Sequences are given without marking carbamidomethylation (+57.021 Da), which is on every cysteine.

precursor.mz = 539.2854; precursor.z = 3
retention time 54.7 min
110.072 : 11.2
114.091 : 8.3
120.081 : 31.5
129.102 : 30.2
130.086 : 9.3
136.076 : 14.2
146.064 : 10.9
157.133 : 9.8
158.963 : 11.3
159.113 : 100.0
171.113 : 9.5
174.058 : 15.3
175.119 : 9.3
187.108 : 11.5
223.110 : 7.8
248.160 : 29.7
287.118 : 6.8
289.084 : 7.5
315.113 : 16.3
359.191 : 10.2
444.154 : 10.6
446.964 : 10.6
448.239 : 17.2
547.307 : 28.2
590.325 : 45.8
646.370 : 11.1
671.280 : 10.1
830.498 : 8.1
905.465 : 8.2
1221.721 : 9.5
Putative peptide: SVPGCEGVALVVAQ(deam)TK
Confidence: fairly confident
Molecular formula: C69H118N18O24S
Monoisotopic mass: 1614.8287 Da
Backbone bonds with an ion: 6 of 15
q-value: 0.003
Neutral mass: 1614.834 Da
Order not fixed by the main ion series: S1-V2, P3-V8, A9-L10, A13-Q14, T15-K16
Labelled peaks: y1-H2O at 129.102 | y1-NH3 at 130.086 | a2 at 159.113 | int(VA) at 171.113 | b2 at 187.108 | y2 at 248.160 | int(PGC) at 315.113 | y3-H2O at 359.191 | int(PGCE) at 444.154 | y4 at 448.239 | y5 at 547.307 | y6 at 646.370 | y8 at 830.498

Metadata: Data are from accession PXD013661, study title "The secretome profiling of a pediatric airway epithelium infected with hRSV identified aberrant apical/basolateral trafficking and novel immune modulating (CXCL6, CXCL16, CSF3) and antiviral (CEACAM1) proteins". Organism of origin: Homo sapiens. The sample: material: well-differentiated pediatric bronchial epithelial cell culture secretome; time: 96 hours post-infection. The protease here was trypsin. The measurements used Q Exactive as the mass spectrometer and HCD for fragmentation.